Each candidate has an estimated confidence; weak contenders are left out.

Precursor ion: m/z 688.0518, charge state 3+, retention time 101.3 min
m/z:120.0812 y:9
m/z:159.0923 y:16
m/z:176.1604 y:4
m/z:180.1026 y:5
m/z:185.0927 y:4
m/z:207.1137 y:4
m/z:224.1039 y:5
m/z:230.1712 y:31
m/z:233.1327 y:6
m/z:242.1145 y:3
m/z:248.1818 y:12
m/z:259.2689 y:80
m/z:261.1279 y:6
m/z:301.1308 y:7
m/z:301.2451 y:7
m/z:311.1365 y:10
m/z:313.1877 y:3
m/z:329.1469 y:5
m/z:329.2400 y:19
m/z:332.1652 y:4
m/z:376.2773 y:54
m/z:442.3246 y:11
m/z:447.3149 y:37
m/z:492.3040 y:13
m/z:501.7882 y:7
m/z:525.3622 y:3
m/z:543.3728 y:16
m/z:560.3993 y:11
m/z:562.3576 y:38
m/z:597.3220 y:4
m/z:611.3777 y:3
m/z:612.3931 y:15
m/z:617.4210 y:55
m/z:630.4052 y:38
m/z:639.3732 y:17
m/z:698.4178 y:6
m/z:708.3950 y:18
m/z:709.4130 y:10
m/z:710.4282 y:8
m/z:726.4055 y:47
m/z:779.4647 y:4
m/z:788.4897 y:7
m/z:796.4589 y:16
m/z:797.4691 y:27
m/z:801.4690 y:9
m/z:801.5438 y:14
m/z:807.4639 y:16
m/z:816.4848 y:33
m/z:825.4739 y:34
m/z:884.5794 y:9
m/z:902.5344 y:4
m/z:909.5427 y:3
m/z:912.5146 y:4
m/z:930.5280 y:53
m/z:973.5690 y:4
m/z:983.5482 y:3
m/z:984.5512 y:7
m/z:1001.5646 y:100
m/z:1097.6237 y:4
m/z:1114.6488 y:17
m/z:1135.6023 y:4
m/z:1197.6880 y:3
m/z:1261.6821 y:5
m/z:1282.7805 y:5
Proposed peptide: [+229.1629]-VYFSVPSGSLSFWK[+229.1629] - secure, 99%
Modifications: a TMT 6/10/11-plex tag on the N-terminus and a TMT 6/10/11-plex tag on K14 | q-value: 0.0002 | Source protein: Putative ring-cleaving dioxygenase MhqE (mhqE, O34543) | Species: Bacillus subtilis | Neutral mass: 2061.134 Da
Matched peaks:
m/z:120.0812 y:9 assignment:imm F
m/z:159.0923 y:16 assignment:imm W
m/z:176.1604 y:4 assignment:?
m/z:180.1026 y:5 assignment:?
m/z:185.0927 y:4 assignment:?
m/z:207.1137 y:4 assignment:?
m/z:224.1039 y:5 assignment:int(PSG-18)
m/z:230.1712 y:31 assignment:tag ion
m/z:233.1327 y:6 assignment:?
m/z:242.1145 y:3 assignment:int(PSG)
m/z:248.1818 y:12 assignment:?
m/z:259.2689 y:80 assignment:?
m/z:261.1279 y:6 assignment:?
m/z:301.1308 y:7 assignment:?
m/z:301.2451 y:7 assignment:a1
m/z:311.1365 y:10 assignment:?
m/z:313.1877 y:3 assignment:?
m/z:329.1469 y:5 assignment:int(PSGS)
m/z:329.2400 y:19 assignment:b1
m/z:332.1652 y:4 assignment:?
m/z:376.2773 y:54 assignment:y1
m/z:442.3246 y:11 assignment:?
m/z:447.3149 y:37 assignment:?
m/z:492.3040 y:13 assignment:b2
m/z:501.7882 y:7 assignment:?
m/z:525.3622 y:3 assignment:?
m/z:543.3728 y:16 assignment:?
m/z:560.3993 y:11 assignment:?
m/z:562.3576 y:38 assignment:y2
m/z:597.3220 y:4 assignment:?
m/z:611.3777 y:3 assignment:a3
m/z:612.3931 y:15 assignment:?
m/z:617.4210 y:55 assignment:?
m/z:630.4052 y:38 assignment:?
m/z:639.3732 y:17 assignment:b3
m/z:698.4178 y:6 assignment:?
m/z:708.3950 y:18 assignment:b4-18
m/z:709.4130 y:10 assignment:?
m/z:710.4282 y:8 assignment:?
m/z:726.4055 y:47 assignment:b4
m/z:779.4647 y:4 assignment:?
m/z:788.4897 y:7 assignment:?
m/z:796.4589 y:16 assignment:y4
m/z:797.4691 y:27 assignment:?
m/z:801.4690 y:9 assignment:?
m/z:801.5438 y:14 assignment:?
m/z:807.4639 y:16 assignment:b5-18
m/z:816.4848 y:33 assignment:?
m/z:825.4739 y:34 assignment:b5
m/z:884.5794 y:9 assignment:?
m/z:902.5344 y:4 assignment:?
m/z:909.5427 y:3 assignment:y5
m/z:912.5146 y:4 assignment:?
m/z:930.5280 y:53 assignment:?
m/z:973.5690 y:4 assignment:?
m/z:983.5482 y:3 assignment:?
m/z:984.5512 y:7 assignment:?
m/z:1001.5646 y:100 assignment:?
m/z:1097.6237 y:4 assignment:?
m/z:1114.6488 y:17 assignment:?
m/z:1135.6023 y:4 assignment:b9-18
m/z:1197.6880 y:3 assignment:?
m/z:1261.6821 y:5 assignment:?
m/z:1282.7805 y:5 assignment:?

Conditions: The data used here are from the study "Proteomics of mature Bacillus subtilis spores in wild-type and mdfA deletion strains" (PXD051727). Source organism: Bacillus subtilis PY79. Sample details: strain: PY79; material: mature spores; extract: high pH reversed-phase peptide fraction; fraction: 8. Peptides were produced with trypsin as the protease. The mass spectrometer was Orbitrap Fusion.